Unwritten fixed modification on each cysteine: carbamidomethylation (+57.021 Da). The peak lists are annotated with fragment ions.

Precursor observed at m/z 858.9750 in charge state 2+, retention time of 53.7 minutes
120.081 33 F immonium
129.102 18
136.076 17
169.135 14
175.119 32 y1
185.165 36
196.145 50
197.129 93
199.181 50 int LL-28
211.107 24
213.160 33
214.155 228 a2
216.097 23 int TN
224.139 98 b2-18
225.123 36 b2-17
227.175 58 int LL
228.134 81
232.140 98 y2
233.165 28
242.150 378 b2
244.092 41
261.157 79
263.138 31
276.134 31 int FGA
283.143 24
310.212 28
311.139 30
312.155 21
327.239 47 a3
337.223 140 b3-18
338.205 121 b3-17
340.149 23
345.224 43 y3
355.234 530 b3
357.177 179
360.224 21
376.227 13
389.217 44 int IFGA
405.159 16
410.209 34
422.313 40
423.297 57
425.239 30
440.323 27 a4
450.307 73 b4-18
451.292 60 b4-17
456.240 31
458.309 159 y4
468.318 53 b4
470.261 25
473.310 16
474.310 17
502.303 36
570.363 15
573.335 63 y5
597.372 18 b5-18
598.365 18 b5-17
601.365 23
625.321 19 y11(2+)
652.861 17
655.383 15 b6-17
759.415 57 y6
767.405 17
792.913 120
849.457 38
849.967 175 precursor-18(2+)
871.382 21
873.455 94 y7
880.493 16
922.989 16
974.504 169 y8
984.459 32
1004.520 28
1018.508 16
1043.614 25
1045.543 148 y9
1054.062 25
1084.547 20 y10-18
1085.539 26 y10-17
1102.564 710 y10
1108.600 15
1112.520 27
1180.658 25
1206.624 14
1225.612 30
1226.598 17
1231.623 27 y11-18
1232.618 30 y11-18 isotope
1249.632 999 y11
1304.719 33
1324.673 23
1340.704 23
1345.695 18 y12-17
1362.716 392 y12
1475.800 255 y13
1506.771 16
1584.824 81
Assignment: QLLIFGATNWDLIGR [99%]
Elemental formula: C80H125N21O21
Monoisotopic mass: 1715.9359 Da
Mass error: -0.3 ppm
Explained intensity: 75%
Backbone bonds with an ion: 13 of 14
Protein: Protein RCC2 (RCC2, Q9P258)
Position in protein: 105-119
Precursor neutral mass: 1715.935 Da
Likely also present: INEIVYFLPFCHSELIQLVNK/3 at m/z 859.46, with 228.134 b2; 261.157 y2; 357.177 b3; 360.224 y3; 470.261 b4; 473.310 y4; 601.365 y5; 1043.614 y9; 1340.704 y11; 1584.824 y13

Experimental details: The sample was prepared from Homo sapiens. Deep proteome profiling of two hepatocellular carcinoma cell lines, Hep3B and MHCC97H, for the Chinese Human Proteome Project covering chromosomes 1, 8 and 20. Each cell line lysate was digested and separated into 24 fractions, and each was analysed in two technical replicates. Experimental condition: run type: fraction series; strain: Hep3B; material: cells; health: hepatocellular carcinoma; method: Q Exactive, data-dependent LC-MS/MS; fraction: fraction 20. Dissociation method: HCD.